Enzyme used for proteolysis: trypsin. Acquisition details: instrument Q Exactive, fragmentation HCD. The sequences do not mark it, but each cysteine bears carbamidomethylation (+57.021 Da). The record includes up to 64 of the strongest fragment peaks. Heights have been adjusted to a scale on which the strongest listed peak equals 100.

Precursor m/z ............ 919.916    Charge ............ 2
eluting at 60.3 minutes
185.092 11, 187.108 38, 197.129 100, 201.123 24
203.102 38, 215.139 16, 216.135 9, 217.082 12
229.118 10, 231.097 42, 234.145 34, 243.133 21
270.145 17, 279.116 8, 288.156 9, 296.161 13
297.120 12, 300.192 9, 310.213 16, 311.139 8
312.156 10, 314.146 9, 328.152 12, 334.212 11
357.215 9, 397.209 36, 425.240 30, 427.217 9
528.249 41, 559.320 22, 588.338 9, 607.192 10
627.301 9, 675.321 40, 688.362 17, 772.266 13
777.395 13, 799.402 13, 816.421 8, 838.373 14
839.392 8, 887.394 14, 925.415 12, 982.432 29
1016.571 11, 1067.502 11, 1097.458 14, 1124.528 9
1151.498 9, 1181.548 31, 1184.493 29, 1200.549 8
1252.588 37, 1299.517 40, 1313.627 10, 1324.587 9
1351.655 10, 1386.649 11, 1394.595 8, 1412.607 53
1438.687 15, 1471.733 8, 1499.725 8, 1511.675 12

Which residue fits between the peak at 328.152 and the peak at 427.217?
The step is 99.065; valine (V) has residue mass 99.068 and matches it.

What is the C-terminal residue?
K, that is, lysine.

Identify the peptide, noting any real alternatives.
1. TEPVLDSDGSYFMYSK (confidence 99%)

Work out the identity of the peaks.
mz,ion
197.129,internal PV
201.123,internal LD-CO
203.102,a2
216.135,y2-H2O
229.118,internal LD
231.097,b2
234.145,y2
279.116,internal FM
310.213,internal PVL
311.139,internal YF
328.152,b3
397.209,y3
425.240,internal PVLD
427.217,b4
528.249,y4
627.301,internal PVLDSD
675.321,y5
838.373,y6
925.415,y7
982.432,y8
1097.458,y9
1184.493,y10
1299.517,y11
1394.595,y12-H2O
1412.607,y12
1511.675,y13

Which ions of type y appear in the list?
y2, y3, y4, y5, y6, y7, y8, y9, y10, y11, y12 and y13.

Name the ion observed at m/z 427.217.
It is b4 at m/z 427.217: the first 4 residues (TEPV), charge 1+.

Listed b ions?
b2, b3 and b4.